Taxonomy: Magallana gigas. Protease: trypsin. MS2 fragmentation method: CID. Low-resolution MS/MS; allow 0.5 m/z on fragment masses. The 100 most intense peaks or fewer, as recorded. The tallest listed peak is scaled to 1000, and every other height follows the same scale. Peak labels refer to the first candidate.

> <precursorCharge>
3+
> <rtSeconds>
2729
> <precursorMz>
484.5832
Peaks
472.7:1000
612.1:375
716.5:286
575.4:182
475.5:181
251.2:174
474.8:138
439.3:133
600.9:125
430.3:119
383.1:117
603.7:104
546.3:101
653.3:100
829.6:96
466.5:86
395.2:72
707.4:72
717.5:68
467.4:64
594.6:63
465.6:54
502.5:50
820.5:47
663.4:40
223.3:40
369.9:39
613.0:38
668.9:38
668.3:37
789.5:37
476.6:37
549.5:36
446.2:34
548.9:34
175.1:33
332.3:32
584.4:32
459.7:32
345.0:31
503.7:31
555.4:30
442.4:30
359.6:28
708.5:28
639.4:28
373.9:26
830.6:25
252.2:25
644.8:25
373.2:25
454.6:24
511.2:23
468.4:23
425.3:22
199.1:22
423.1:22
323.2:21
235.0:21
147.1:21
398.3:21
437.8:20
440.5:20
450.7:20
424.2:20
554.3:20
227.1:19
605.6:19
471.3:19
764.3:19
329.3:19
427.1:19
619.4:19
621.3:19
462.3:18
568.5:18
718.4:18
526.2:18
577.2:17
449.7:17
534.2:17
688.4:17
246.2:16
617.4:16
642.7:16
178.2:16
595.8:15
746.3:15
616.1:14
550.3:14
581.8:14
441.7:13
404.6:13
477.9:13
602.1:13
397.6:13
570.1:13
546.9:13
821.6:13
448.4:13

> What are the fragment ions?
y1 +K at 147.1, y4 +EAV at 446.2, y5 +E at 575.4, y7 +TL at 789.5, y7^2 at 395.2, b6 at 663.4, b7^2 +T at 383.1, b8^2 +L at 439.3, b11^2 +EEA at 603.7, b8-H2O^2 at 430.3

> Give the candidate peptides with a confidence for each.
EHAPVETLEEAVK (very high)